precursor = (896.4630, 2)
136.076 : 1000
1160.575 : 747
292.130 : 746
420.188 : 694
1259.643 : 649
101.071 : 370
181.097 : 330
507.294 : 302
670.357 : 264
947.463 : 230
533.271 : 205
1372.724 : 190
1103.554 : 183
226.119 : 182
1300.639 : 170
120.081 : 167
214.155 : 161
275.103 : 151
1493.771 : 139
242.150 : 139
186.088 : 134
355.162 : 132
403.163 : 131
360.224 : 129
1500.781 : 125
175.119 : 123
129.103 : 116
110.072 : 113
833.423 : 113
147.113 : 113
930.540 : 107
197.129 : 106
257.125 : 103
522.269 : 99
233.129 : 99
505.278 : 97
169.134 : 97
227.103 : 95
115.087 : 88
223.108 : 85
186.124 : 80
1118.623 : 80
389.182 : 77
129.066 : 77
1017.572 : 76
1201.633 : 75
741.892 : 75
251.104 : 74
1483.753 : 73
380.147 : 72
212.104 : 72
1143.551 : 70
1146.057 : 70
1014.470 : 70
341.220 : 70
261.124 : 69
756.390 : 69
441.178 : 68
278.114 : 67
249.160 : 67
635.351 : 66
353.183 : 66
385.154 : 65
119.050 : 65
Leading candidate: YQQIVGGVNYYFNVK
Conf.: firm
Could also be: none found
PTMs: none
Formula: C85H122N20O23
Mass error: +6.8 ppm
Share of listed intensity explained: 68%
Cleavages seen: 11 of 14
Source protein: Cystatin-D (CST5, P28325)
Location: 75-89
What each peak is: 101.071: Q immonium, 120.081: F immonium, 129.103: y1-H2O, 136.076: Y immonium, 147.113: y1, 214.155: internal-QI-CO, 242.150: internal-QI, 257.125: internal-QQ, 275.103: b2-NH3, 278.114: internal-NY, 292.130: b2, 341.220: internal-QIV, 360.224: y3, 403.163: b3-NH3, 420.188: b3, 441.178: internal-NYY, 505.278: a4, 507.294: y4, 533.271: b4, 670.357: y5, 833.423: y6, 947.463: y7, 1103.554: y9, 1143.551: y10-NH3, 1160.575: y10, 1259.643: y11, 1372.724: y12, 1483.753: y13-NH3, 1500.781: y13

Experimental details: Organism of origin: Homo sapiens. The sample: material: stimulated saliva; extract: LysC and trypsin digest; method: nano-LC C18 reversed phase, Q Exactive HF, top12 DDA HCD. Fragmentation mode: HCD.